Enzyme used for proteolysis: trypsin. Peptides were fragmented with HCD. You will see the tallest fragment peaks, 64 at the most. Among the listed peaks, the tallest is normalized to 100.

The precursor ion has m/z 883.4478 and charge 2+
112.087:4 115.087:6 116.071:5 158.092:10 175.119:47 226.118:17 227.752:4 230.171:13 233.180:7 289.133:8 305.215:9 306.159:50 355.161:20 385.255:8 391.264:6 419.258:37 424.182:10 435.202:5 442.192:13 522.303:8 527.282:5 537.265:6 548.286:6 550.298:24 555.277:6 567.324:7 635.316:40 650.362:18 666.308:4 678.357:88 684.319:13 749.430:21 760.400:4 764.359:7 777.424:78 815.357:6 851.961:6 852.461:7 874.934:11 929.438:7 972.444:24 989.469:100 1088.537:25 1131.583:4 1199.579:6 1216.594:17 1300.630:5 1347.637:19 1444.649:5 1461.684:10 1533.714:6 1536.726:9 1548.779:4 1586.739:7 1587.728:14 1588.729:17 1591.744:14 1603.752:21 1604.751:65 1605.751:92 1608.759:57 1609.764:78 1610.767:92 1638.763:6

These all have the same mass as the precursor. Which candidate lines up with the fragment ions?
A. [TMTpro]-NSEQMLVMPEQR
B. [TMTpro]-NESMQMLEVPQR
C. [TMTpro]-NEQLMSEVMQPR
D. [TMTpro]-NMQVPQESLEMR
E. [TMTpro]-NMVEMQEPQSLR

D, which is [TMTpro]-NMQVPQESLEMR.

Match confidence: very strong
Fragment assignments:
mz,ion
112.087,R-NH3 immonium
158.092,y1-NH3
175.119,y1
226.118,int. PQ
289.133,y2-NH3
305.215,intact tag
306.159,y2
355.161,int. PQE
391.264,a1
419.258,b1
435.202,y3
442.192,int. PQES
522.303,a2
548.286,y4
550.298,b2
555.277,int. PQESL
635.316,y5
650.362,a3
678.357,b3
684.319,int. PQESLE
749.430,a4
760.400,b4-NH3
764.359,y6
777.424,b4
874.934,precursor-NH3++
972.444,y8-NH3
989.469,y8
1088.537,y9
1131.583,b7
1199.579,y10-NH3
1216.594,y10
1347.637,y11